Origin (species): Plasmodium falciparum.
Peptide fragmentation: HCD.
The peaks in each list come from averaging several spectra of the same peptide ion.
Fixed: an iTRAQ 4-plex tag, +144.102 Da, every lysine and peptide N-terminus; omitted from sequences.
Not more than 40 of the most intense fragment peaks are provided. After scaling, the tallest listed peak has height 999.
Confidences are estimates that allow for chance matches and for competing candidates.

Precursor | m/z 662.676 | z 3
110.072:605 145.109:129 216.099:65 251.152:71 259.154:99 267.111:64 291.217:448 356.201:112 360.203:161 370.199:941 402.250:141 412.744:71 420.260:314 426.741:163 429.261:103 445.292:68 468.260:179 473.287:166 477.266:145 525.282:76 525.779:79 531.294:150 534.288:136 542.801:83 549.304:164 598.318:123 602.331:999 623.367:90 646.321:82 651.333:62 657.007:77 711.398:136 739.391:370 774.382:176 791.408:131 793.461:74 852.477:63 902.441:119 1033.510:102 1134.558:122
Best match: NTIEHLTNQQNEEK, almost certain
Mods: only the fixed ones; Molecular formula: C77[13C]6H136N24[15N]2O30; From protein: Aspartyl aminopeptidase (M18AAP, Q8I2J3); Residues: 242-255; Protein's organism: Plasmodium falciparum; Residues whose order the peaks leave open: Q10-N11
Fragment matches: 291.22 (y1), 420.26 (y2), 549.30 (y3), 791.41 (y5), 1033.51 (y7), 1134.56 (y8), 259.15 (b1), 360.20 (b2), 473.29 (b3), 602.33 (b4), 739.39 (b5), 370.20 (b5^2), 852.48 (b6), 426.74 (b6^2), 477.27 (b7^2), 534.29 (b8^2), 598.32 (b9^2), 402.25 (y2-H2O), 531.29 (y3-H2O), 646.32 (y4-NH3), 774.38 (y5-NH3), 902.44 (y6-NH3), 468.26 (b7-H2O^2), 525.28 (b8-H2O^2), 525.78 (b8-NH3^2), 445.29 (a3), 711.40 (a5), 657.01 (precursor-NH3^3), 216.10 (TN internal), 251.15 (HL internal), 267.11 (EH internal), 110.07 (immonium H), 145.11 (whole tag)